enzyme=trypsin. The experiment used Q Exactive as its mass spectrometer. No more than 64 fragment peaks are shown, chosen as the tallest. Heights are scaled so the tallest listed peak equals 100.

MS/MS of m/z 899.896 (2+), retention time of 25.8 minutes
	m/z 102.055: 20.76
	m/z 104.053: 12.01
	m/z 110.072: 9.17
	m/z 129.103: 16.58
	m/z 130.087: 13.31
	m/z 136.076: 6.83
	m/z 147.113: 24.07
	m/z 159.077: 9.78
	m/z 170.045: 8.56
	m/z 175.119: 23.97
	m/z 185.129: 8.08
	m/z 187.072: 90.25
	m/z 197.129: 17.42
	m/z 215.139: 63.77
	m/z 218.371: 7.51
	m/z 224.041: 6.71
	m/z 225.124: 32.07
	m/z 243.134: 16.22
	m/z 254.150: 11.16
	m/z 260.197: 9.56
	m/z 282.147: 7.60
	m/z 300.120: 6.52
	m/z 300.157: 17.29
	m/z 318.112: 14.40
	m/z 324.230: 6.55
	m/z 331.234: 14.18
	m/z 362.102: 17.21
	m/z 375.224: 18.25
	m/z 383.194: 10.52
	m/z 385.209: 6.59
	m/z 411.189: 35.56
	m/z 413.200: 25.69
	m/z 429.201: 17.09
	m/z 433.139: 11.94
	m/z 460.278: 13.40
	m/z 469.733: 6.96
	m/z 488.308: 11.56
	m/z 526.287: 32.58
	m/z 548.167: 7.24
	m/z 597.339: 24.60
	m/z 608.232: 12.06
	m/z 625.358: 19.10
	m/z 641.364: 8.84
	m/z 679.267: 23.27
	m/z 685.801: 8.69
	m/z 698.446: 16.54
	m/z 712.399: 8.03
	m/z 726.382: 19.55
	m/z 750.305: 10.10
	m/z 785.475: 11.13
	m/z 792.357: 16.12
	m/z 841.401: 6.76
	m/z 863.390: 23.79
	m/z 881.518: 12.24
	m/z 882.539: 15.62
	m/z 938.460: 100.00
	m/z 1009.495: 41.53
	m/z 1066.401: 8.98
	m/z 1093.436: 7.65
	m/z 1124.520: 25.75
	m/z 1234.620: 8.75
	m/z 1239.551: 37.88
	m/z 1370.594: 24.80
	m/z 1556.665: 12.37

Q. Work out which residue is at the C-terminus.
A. K, that is, lysine.

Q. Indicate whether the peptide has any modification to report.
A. No, there is none to report.

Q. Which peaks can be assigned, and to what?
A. 147.113 is y1, 260.197 is y2, 331.234 is y3, 460.278 is y4, 597.339 is y5, 726.382 is y6, 841.401 is y7, 938.460 is y8, 469.733 is y8(2+), 1009.495 is y9, 1124.520 is y10, 1239.551 is y11, 1370.594 is y12, 685.801 is y12(2+), 1556.665 is y14, 243.134 is b2, 300.157 is b3, 429.201 is b4, 129.103 is y1-H2O, 130.087 is y1-NH3, 225.124 is b2-H2O, 282.147 is b3-H2O, 411.189 is b4-H2O, 102.055 is a1, 215.139 is a2, 159.077 is int GE-CO, 185.129 is int AL, 187.072 is int GE, 318.112 is int GEM, 362.102 is int MDD, 433.139 is int GEMD, 608.232 is int PDEHE, 679.267 is int PDEHEA, 104.053 is M immonium, 110.072 is H immonium

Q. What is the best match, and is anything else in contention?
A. ELGEMDDAPDEHEALK - 99%

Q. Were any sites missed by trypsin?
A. None.

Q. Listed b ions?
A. b2, b3 and b4.

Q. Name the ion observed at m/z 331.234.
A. At m/z 331.234: y3, corresponding to the last 3 residues (ALK), charge 1+.